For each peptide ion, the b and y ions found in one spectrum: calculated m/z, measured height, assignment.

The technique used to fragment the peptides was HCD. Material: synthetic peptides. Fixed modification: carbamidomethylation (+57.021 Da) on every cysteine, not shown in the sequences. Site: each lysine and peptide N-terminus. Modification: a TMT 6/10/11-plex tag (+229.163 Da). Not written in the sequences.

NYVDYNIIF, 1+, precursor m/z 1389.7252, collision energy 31
344.21 14 b1
507.28 28 b2
606.34 24 b3
721.37 81 b4
884.44 33 b5
998.48 100 b6
1111.56 47 b7
1224.65 21 b8

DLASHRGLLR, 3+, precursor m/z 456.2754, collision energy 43
175.12 100 y1
288.20 6 y2
307.71 2 y5 2+
345.20 47 b1
376.24 5 y6 2+
401.29 3 y3
419.75 4 y7 2+
455.27 10 y8 2+
458.31 49 y4
483.77 11 b7 2+
511.81 24 y9 2+
529.32 35 b3
540.31 9 b8 2+
596.85 5 b9 2+
616.35 27 b4

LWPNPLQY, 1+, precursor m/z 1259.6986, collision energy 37
310.14 6 y2
343.25 100 b1
423.22 2 y3
520.28 10 y4
529.33 66 b2
626.39 4 b3
731.37 2 y6
740.43 24 b4
837.48 4 b5
917.45 1 y7
950.57 3 b6

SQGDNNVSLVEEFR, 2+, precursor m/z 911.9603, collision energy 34
175.12 98 y1
317.20 70 b1
322.19 100 y2
445.26 24 b2
451.23 41 y3
580.27 27 y4
617.31 83 b4
679.34 16 y5
731.35 20 b5
792.43 12 y6
845.40 47 b6
1031.50 23 b8
1092.57 17 y9
1144.58 21 b9
1206.61 61 y10
1243.65 22 b10
1372.69 15 b11
1378.66 29 y12
1648.80 15 b13